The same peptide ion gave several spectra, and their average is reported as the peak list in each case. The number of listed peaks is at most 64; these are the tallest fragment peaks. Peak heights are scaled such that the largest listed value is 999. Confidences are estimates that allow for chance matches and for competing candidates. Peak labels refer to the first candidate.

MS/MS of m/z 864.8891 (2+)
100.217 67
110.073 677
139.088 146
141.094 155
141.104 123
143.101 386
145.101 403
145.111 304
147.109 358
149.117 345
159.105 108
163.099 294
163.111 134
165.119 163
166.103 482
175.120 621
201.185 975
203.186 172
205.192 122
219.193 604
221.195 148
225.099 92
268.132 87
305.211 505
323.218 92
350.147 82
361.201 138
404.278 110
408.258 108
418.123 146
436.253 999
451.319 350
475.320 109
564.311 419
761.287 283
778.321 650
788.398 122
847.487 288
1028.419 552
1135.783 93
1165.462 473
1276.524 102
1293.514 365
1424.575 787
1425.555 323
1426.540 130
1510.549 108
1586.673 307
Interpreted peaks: 175.120 y1 | 361.201 y2 | 778.321 y5 | 1028.419 y7 | 1165.462 y8 | 1293.514 y9 | 436.253 b1 | 564.311 b2 | 788.398 b4 | 761.287 y5-NH3 | 1276.524 y9-NH3 | 408.258 a1 | 418.123 int(PC(cam)C(cam)) | 110.073 Imm-H | 305.211 tag ion
Top hit: (itraq8)-MQHSYPC(cam)C(cam)WR (confidence 99%)
Chemical formula: C67[13C]7H109N22[15N]O19S3 | Theoretical neutral mass: 1727.7637 Da | Explained intensity: 42% | Bonds covered: 7 of 9 | Source protein: Isoleucine--tRNA ligase (ileS, P00956) | Location: 399-408 | Order taken from the database: P6-C8

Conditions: Sample organism: Escherichia coli. Precursors were fragmented using HCD.